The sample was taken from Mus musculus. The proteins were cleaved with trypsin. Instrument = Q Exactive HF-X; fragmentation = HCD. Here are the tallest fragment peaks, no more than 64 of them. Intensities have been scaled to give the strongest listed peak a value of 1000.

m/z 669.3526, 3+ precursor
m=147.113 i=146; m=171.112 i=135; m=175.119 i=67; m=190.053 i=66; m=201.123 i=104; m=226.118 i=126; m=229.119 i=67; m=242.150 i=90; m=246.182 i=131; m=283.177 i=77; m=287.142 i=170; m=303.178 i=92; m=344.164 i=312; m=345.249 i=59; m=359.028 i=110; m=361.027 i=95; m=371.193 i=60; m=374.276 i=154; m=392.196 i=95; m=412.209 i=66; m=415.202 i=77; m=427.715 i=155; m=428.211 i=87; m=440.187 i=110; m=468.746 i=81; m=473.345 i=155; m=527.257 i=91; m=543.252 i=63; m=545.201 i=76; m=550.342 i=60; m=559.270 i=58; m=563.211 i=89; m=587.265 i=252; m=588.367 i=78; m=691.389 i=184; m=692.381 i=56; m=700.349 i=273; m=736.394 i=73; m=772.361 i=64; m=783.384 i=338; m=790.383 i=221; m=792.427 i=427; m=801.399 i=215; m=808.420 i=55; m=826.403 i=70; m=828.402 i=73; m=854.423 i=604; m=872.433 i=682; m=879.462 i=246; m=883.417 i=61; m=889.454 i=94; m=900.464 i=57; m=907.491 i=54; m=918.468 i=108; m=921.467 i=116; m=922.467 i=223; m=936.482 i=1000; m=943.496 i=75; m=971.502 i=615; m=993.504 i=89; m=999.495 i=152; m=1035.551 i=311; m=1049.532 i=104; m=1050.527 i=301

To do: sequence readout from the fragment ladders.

Precursor m/z 669.3526 at 3+ works out to 2005.036 Da neutral mass.

The y series goes from the C-terminus, and its starting value is water plus a proton (19.018):
y1 147.113: +128.095 = K
y2 246.182: +99.069 = V
y3 374.276: +128.094 = K
y4 473.345: +99.069 = V
y5 588.367: +115.022 = D
y7 792.427: +204.060 = possibly C + T, or G + M(+15.99)
y8 879.462: +87.035 = S
y9 936.482: +57.020 = G
y10 1035.551: +99.069 = V
Last y ion to MH+: 970.49 = a gap, not read here

The b ions, taken from the N-terminus, build up from a proton (1.007):
b1 190.053: +189.046 = M(+15.99) with the terminal +42.01
b? 587.265: +397.212 = a gap, not read here
b? 700.349: +113.084 = L/I
b? 801.399: +101.050 = T
b? 872.433: +71.034 = A
b? 971.502: +99.069 = V

Result: [Acetyl]-M[Oxidation][397.212 Da]LTAVVGS[204.060 Da]DVKVK, incomplete where a mass is shown. I and L are not distinguished.

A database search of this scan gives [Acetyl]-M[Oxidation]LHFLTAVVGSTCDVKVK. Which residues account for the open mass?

LHF accounts for the 397.212 gap (calc. 397.211).
TC accounts for the 204.060 gap (calc. 204.057).
Whole peptide: calculated 2005.038 Da, measured 2005.036.

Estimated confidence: 98%
Annotated peaks: 147.11 y1 | 171.11 AV internal | 190.05 b1 | 246.18 y2 | 374.28 y3 | 392.20 b6-H2O²⁺ | 427.72 b7-H2O²⁺ | 468.75 y9²⁺ | 473.35 y4 | 559.27 a4 | 587.27 b4 | 588.37 y5 | 700.35 b5 | 783.38 b6-H2O | 792.43 y7 | 801.40 b6 | 854.42 b7-H2O | 872.43 b7 | 879.46 y8 | 918.47 y9-H2O | 921.47 b17-H2O²⁺ | 936.48 y9 | 971.50 b8 | 1035.55 y10